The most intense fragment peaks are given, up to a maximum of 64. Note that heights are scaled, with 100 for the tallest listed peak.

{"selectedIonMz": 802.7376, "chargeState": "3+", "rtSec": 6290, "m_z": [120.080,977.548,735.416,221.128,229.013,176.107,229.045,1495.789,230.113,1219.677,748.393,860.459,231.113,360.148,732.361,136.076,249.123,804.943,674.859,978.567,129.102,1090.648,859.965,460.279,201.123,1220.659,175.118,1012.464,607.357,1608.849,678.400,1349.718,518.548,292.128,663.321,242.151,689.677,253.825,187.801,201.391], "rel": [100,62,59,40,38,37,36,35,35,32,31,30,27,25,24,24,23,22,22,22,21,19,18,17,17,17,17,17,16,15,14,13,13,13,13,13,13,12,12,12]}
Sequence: FTEEYQLFEELGK[Carbamidomethyl]GAFSVVR
Chance of being right: 0.75
Neutral mass: 2405.191 Da
Explained peaks: {"y1+": 175.118, "y4+": 460.279, "y5+": 607.357, "y6+": 678.400, "y7+": 735.416, "y9+": 977.548, "y10+": 1090.648, "y11+": 1219.677, "y12++": 674.859, "y13+": 1495.789, "y13++": 748.393, "y14+": 1608.849, "y14++": 804.943, "b2+": 249.123, "y15-H2O++": 859.965, "y15-NH3++": 860.459, "b2-H2O+": 231.113, "a2+": 221.128, "int QL": 242.151, "int YQ": 292.128, "immonium F": 120.080, "immonium Y": 136.076}

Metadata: Organism(s): Homo sapiens. Proteolytic enzyme: trypsin. These are HCD spectra acquired on Orbitrap Eclipse.